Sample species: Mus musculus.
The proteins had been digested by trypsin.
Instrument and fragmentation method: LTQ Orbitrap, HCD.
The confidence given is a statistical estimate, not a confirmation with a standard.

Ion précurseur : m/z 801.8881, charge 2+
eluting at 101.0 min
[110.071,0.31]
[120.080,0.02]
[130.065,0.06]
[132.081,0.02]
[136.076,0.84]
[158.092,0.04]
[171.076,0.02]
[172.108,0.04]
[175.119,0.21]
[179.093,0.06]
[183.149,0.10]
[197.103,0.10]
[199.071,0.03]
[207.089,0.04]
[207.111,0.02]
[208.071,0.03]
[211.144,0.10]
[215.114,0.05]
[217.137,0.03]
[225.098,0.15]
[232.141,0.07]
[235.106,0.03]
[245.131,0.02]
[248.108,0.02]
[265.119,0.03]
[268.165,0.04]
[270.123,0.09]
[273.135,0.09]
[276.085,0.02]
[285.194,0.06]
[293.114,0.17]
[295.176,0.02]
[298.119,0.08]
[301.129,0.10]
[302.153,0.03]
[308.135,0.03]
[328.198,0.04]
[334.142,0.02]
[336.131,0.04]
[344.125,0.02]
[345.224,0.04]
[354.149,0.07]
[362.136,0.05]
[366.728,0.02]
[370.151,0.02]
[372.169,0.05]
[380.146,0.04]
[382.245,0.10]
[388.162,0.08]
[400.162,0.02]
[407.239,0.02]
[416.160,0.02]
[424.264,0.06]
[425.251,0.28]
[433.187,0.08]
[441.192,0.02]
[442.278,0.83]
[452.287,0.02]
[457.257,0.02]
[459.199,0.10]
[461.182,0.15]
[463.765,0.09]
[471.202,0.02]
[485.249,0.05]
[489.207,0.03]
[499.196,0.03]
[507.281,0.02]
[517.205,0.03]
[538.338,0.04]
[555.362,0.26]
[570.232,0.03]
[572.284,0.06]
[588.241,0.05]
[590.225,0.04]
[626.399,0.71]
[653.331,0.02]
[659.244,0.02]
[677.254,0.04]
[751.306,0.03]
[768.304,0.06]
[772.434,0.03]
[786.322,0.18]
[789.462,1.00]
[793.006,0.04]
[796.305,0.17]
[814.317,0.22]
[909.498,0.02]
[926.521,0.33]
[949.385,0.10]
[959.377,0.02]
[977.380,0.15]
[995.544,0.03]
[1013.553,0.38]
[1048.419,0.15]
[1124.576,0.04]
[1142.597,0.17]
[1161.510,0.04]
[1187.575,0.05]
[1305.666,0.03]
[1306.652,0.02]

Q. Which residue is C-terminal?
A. Arginine [R].

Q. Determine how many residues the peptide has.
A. 13 residues.

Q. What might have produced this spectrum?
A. (pyro)-QWYESHYALPLGR
How sure: very high

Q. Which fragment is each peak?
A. 789.462 is y7; 136.076 is imm. Y; 442.278 is y4; 626.399 is y6; 1013.553 is y9; 926.521 is y8; 110.071 is imm. H; 425.251 is y4-NH3; 555.362 is y5; 814.317 is b6; 175.119 is y1; 786.322 is a6; 1142.597 is y10; 293.114 is internal YE; 796.305 is b6-H2O; 225.098 is internal SH; 1048.419 is b8; 461.182 is b3; 977.380 is b7; 211.144 is internal LP; 949.385 is a7; 459.199 is internal SHYA; 301.129 is internal HY; 197.103 is internal SH-CO; 183.149 is internal LP-CO; 273.135 is internal HY-CO; 463.765 is y8++; 270.123 is a2; 433.187 is a3; 298.119 is b2; 388.162 is internal SHY; 232.141 is y2; 362.136 is internal YES-H2O; 372.169 is internal HYA; 215.114 is y2-NH3; 485.249 is internal HYAL; 1161.510 is b9; 207.089 is internal SH-H2O; 590.225 is b4; 328.198 is y3-NH3; 677.254 is b5; 268.165 is internal PLG; 158.092 is y1-NH3; 380.146 is internal YES; 538.338 is y5-NH3; 345.224 is y3; 1124.576 is y10-H2O; 517.205 is internal YESH; 265.119 is internal YE-CO; 772.434 is y7-NH3; 1305.666 is y11; 995.544 is y9-H2O; 235.106 is internal YA; 659.244 is b5-H2O; 909.498 is y8-NH3; 959.377 is b7-H2O; 370.151 is internal SHY-H2O; 653.331 is y11++; 507.281 is y9++; 207.111 is internal YA-CO

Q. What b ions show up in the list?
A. b2, b3, b4, b5, b6, b7, b8 and b9.